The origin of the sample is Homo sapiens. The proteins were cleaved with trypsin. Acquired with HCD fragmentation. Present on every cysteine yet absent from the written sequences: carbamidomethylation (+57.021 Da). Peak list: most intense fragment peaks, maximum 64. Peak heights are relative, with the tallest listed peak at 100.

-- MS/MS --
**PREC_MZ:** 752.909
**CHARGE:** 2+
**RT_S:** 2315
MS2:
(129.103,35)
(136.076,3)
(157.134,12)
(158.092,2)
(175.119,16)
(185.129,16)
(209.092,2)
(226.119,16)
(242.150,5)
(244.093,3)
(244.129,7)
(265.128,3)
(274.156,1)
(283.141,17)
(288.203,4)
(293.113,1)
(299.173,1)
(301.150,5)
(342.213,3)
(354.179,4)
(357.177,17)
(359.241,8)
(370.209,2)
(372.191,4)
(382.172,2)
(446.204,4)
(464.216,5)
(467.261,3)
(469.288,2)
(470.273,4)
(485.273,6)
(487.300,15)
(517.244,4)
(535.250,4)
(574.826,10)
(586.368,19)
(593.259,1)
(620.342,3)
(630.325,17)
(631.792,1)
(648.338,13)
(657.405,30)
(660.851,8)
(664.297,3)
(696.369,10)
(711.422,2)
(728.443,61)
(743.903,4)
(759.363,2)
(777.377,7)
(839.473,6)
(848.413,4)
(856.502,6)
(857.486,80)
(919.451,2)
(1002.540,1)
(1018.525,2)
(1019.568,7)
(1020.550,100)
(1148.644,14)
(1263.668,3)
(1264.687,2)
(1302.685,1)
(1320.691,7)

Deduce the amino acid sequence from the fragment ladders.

The 2+ precursor ion, m/z 752.909, has neutral mass 1503.803 Da.

y ladder as read from the C-terminus, with water plus a proton (19.018) as the base:
y1 175.119: +156.101 = R
y2 288.203: +113.084 = L/I
y3 359.241: +71.038 = A
y4 487.300: +128.059 = Q
y5 586.368: +99.068 = V
y6 657.405: +71.037 = A
y7 728.443: +71.038 = A
y8 857.486: +129.043 = a mass that would fit E
y9 1020.550: +163.064 = Y
y10 1148.644: +128.094 = K
y11 1263.668: +115.024 = D
y12 1320.691: +57.023 = G
Beyond the last y ion, up to the whole peptide (MH+): 184.12 = perhaps A + L/I (order unknown)

b ions: N-terminus first, starting mass one proton (1.007):
b2 185.129: +184.122 = perhaps A + L/I (order unknown)
b3 242.150: +57.021 = G
b4 357.177: +115.027 = D
b5 485.273: +128.096 = K
b6 648.338: +163.065 = Y
b7 777.377: +129.039 = a mass that would fit E
b8 848.413: +71.036 = A
b9 919.451: +71.038 = A
b10 1018.525: +99.074 = V

Partial sequence: {184.122}GDKY{129.039}AAVQALR. Leu and Ile weigh the same, so both are written L.

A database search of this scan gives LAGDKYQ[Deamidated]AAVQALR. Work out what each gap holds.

LA accounts for the 184.122 gap (calc. 184.121).
Q[Deamidated] accounts for the 129.039 gap (calc. 129.043).
Peptide mass: 1503.805 Da (calculated).

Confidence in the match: 0.99
Peaks accounted for: 1020.550 y9; 857.486 y8; 728.443 y7; 657.405 y6; 586.368 y5; 357.177 b4; 630.325 b6-H2O; 185.129 b2; 175.119 y1; 487.300 y4; 1148.644 y10; 648.338 b6; 157.134 a2; 696.369 y13++; 574.826 y10++; 359.241 y3; 660.851 y12++; 1320.691 y12; 777.377 b7; 244.129 int DK; 485.273 b5; 242.150 b3; 464.216 int GDKY; 301.150 int GDK; 372.191 int AGDK; 743.903 precursor-H2O++; 848.413 b8; 470.273 y4-NH3; 288.203 y2; 244.093 int AGD; 1263.668 y11; 467.261 b5-H2O; 136.076 imm Y; 342.213 y3-NH3; 620.342 a6; 919.451 b9; 158.092 y1-NH3; 370.209 int AAVQ; 1018.525 b10; 469.288 y4-H2O; 759.363 b7-H2O; 711.422 y7-NH3; 299.173 int AVQ; 293.113 int YQ[Deamidated]; 1302.685 y12-H2O